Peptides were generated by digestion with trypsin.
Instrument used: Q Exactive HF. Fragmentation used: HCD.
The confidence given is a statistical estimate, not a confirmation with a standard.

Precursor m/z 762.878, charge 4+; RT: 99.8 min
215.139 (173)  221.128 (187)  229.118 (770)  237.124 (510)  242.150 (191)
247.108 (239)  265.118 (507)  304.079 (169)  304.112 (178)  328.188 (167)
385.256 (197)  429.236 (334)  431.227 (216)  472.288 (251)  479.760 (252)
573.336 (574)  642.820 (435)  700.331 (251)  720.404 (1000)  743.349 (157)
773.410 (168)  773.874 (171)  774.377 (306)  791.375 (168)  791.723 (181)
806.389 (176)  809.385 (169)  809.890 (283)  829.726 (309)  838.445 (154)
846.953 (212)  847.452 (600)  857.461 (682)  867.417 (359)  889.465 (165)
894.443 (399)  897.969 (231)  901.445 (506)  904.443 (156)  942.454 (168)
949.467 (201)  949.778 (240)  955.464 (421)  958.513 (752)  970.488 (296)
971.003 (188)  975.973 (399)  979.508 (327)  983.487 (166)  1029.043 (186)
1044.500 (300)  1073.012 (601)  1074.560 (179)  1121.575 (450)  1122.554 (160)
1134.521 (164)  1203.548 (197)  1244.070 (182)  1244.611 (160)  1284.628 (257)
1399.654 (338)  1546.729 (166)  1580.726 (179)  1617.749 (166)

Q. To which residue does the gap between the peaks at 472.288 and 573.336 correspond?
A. Gap: 101.048 | Match: threonine (T) | Residue mass: 101.048

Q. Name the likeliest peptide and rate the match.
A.
* AIYTIDNIGHYGLAFDYYTHFTSPIR 99%

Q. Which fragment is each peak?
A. 215.139: int(TI), 229.118: int(ID), 237.124: int(YT-CO), 242.150: int(GLA), 247.108: int(YT-H2O), 265.118: int(YT), 385.256: y3, 429.236: y7(2+), 431.227: b4-H2O, 472.288: y4, 479.760: y8(2+), 573.336: y5, 642.820: y10(2+), 700.331: y11(2+), 720.404: y6, 773.874: y12(2+), 774.377: b7-NH3, 791.375: y20(3+), 809.385: y13(2+), 809.890: y13(2+) iso1, 829.726: y21(3+), 857.461: y7, 867.417: y22(3+), 894.443: y15(2+), 955.464: y24(3+), 958.513: y8, 975.973: y16(2+), 1044.500: y17(2+), 1073.012: y18(2+), 1121.575: y9, 1244.070: y21(2+), 1244.611: b11-NH3, 1284.628: y10, 1399.654: y11, 1546.729: y12, 1617.749: y13

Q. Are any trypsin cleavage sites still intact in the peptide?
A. No site was missed.

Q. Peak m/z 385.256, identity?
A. Ion y3 is the peak at m/z 385.256: the last 3 residues (PIR), charge 1+.